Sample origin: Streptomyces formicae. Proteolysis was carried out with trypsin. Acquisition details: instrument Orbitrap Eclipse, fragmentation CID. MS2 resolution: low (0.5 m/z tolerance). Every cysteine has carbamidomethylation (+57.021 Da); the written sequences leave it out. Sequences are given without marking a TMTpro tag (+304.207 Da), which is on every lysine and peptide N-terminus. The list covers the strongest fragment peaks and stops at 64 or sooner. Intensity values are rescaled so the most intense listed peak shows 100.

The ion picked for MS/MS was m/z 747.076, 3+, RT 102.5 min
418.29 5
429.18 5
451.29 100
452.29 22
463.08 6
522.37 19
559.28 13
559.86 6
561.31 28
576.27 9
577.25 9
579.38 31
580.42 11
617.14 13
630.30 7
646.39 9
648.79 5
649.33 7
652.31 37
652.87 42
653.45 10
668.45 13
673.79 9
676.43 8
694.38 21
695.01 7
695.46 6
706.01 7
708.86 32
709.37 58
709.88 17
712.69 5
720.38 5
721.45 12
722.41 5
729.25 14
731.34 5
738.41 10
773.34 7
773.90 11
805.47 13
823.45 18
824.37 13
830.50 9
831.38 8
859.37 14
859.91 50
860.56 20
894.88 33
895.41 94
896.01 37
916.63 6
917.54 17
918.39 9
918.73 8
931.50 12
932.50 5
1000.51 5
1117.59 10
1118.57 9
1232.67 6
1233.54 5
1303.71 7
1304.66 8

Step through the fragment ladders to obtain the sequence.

The precursor has m/z 747.076 and charge 3+, which gives a neutral mass of 2238.206 Da.

The y-ion series, read from the C-terminus, with a start of 19.018 (water plus a proton):
y1 451.29: +432.27 = K(+304.21)
y2 522.37: +71.08 = A
y3 579.38: +57.01 = G
y4 694.38: +115.00 = D
y5 823.45: +129.07 = E
Beyond the last y ion, up to the whole peptide (MH+): 1415.76 = an unread stretch

b ions: N-terminus first, starting mass one proton (1.007):
b1 418.29: +417.28 = L/I with the terminal +304.21
b3 646.39: +228.10 = perhaps D + L/I, or E + V, or M + P, or N + N (order unknown)
b5 860.56: +214.17 = perhaps D + V, or L/I + T (order unknown)
b6 931.50: +70.94 = A
b7 1117.59: +186.09 = W
b8 1232.67: +115.08 = D
b9 1303.71: +71.04 = A

Joining the ladders at b 1303.71 and y 823.45: 113.06 = L/I

These steps get as far as L[gap 228.10][gap 214.17]AWDALEDGAK, leaving the gaps open. L stands for leucine or isoleucine, which have the same mass.

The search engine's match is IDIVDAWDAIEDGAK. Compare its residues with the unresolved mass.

DI accounts for the 228.10 gap (calc. 228.111).
VD accounts for the 214.17 gap (calc. 214.095).
Total: 2238.203 Da calculated, 2238.206 Da from the precursor.

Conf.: near certain
Interpreted peaks:
418.29  b1+
451.29  y1+
452.29  y1+ isotope
522.37  y2+
559.28  b7++
579.38  y3+
580.42  y3+ isotope
617.14  b8++
646.39  b3+
652.31  b9++
676.43  y4-H2O+
694.38  y4+
709.37  b10++
773.90  b11++
805.47  y5-H2O+
823.45  y5+
859.91  b13++
860.56  b5+
895.41  b14++
931.50  b6+
932.50  b6+ isotope
1117.59  b7+
1232.67  b8+
1233.54  b8+ isotope
1303.71  b9+